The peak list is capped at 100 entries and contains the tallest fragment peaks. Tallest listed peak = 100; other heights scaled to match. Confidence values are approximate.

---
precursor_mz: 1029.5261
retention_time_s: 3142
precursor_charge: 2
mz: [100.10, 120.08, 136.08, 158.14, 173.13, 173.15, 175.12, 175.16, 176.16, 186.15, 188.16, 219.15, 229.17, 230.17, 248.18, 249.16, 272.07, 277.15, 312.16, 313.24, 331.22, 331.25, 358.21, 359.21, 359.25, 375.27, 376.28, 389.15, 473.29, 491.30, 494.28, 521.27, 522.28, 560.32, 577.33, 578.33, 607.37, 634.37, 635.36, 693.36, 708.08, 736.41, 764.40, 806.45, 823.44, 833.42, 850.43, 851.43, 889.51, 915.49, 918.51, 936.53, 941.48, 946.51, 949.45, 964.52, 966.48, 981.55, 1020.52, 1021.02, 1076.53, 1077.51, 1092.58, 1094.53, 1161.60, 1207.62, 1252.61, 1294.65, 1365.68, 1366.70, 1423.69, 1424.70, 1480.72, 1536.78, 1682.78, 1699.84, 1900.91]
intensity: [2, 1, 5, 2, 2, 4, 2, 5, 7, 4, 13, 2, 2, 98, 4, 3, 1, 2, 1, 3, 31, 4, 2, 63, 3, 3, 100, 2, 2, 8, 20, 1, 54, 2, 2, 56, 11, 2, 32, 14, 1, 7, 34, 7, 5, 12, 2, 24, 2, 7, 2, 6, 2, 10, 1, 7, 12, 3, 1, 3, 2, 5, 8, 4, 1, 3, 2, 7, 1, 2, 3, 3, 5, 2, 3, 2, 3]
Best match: (tmt)-EYLESLQC(cam)LDSDK(tmt), probability 0.99
Molecular formula: C83[13C]8H146N18[15N]2O31S | Precursor error: -0.8 ppm | Explained intensity: 88% | Bonds covered: 12 of 12 | Measured neutral mass: 2057.038 Da | Stretches of unproven order: none
Annotation:
m/z 136.08: immonium Y
m/z 230.17: cleaved tag
m/z 249.16: internal-YL-CO
m/z 277.15: internal-YL
m/z 331.22: a1
m/z 359.21: b1
m/z 359.25: y1-NH3
m/z 376.28: y1
m/z 389.15: internal-C(cam)LD
m/z 473.29: y2-H2O
m/z 491.30: y2
m/z 494.28: a2
m/z 522.28: b2
m/z 560.32: y3-H2O
m/z 578.33: y3
m/z 607.37: a3
m/z 635.36: b3
m/z 693.36: y4
m/z 736.41: a4
m/z 764.40: b4
m/z 806.45: y5
m/z 823.44: a5
m/z 833.42: b5-H2O
m/z 851.43: b5
m/z 936.53: a6
m/z 946.51: b6-H2O
m/z 949.45: y6-NH3
m/z 964.52: b6
m/z 966.48: y6
m/z 1020.52: prec-H2O^2+
m/z 1021.02: prec-NH3^2+
m/z 1076.53: y7-H2O
m/z 1077.51: y7-NH3
m/z 1092.58: b7
m/z 1094.53: y7
m/z 1207.62: y8
m/z 1252.61: b8
m/z 1294.65: y9
m/z 1365.68: b9
m/z 1423.69: y10
m/z 1424.70: y10 isotope
m/z 1480.72: b10
m/z 1536.78: y11
m/z 1682.78: b12
m/z 1699.84: y12

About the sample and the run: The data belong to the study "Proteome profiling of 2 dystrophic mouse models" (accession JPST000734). Sample species: Mus musculus. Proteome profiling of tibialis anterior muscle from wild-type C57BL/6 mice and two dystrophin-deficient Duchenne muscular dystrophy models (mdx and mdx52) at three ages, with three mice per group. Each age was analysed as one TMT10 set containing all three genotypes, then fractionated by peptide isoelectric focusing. The sample: strain: C57BL/6 background; material: tibialis anterior muscle; health: mixed: healthy and Duchenne muscular dystrophy models; multiplexed genotypes: wild type, mdx, mdx52 (3 mice each); fraction: IEF fraction 13. Protease used: trypsin. MS instrument: Q Exactive | fragmentation: HCD.